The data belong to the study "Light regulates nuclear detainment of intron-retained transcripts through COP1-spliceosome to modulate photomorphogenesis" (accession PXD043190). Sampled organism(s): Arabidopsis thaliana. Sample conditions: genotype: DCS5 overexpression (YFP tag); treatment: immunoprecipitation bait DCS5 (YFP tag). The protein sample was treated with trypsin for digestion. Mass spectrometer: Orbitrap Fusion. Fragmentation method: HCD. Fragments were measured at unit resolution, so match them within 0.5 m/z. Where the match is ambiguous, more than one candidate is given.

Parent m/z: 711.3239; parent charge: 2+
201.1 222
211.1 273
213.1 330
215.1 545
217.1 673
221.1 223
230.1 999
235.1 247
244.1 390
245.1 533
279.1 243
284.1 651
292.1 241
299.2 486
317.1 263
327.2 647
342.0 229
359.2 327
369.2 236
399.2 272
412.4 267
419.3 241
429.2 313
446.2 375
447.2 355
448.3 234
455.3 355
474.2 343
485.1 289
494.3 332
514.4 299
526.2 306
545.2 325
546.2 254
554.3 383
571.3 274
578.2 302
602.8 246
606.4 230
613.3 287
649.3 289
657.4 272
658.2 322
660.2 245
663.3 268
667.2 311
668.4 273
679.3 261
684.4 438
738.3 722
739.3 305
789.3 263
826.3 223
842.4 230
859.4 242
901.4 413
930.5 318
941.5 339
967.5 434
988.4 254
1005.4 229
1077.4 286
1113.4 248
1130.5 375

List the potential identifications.
DNPFPLPDAYMAA - 0.99

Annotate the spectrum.
292.1 y3
455.3 y4
526.2 y5
738.3 y7
230.1 b2
327.2 b3
474.2 b4
571.3 b5
684.4 b6
967.5 b9
1130.5 b10
213.1 b2-NH3
1113.4 b10-NH3
299.2 a3
739.3 y7+i

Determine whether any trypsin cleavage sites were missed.
No.

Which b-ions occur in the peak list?
b2, b3, b4, b5, b6, b9 and b10.

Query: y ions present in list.
y3, y4, y5 and y7.

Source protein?
TBCC domain-containing protein 1 (AXX17_At3g52470, A0A178VHF8), residues 542 to 554; number of other genes with the same peptide: 5.